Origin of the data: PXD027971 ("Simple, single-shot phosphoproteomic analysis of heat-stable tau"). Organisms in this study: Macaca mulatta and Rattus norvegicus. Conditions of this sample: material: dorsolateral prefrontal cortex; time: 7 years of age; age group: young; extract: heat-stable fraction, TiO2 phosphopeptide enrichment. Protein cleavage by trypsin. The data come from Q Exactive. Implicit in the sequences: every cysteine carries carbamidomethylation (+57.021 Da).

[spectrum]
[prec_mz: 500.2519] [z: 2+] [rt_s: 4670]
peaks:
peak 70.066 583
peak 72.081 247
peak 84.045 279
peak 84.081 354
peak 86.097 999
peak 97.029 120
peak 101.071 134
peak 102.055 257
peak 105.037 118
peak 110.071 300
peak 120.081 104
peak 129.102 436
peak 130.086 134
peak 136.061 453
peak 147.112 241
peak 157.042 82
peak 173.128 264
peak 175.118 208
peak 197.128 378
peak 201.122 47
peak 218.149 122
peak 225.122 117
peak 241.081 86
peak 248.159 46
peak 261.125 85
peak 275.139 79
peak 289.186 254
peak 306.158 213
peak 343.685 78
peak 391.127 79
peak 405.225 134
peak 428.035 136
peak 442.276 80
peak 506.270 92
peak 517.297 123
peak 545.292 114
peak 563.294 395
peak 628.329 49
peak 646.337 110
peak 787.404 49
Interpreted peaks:
* 147.112 = y1
* 218.149 = y2
* 289.186 = y3
* 517.297 = y5
* 646.337 = y6
* 225.122 = b2
* 129.102 = y1-H2O
* 130.086 = y1-NH3
* 201.122 = y2-NH3
* 628.329 = y6-H2O
* 84.045 = a1
* 197.128 = a2
* 84.081 = imm K-NH3
* 86.097 = imm L/I
* 101.071 = imm Q
* 102.055 = imm E
Top hit: [Gln->pyro-Glu]-QLEEDIAAK
Confidence in the match: 0.99
Next best: none close
Elemental formula: C43H70N10O17 | Monoisotopic mass: 998.4920 Da | Mass error: -2.8 ppm | Matched intensity: 49% | Measured neutral mass: 998.489 Da | Order not shown by the fragments: Q1-L2, D5-I6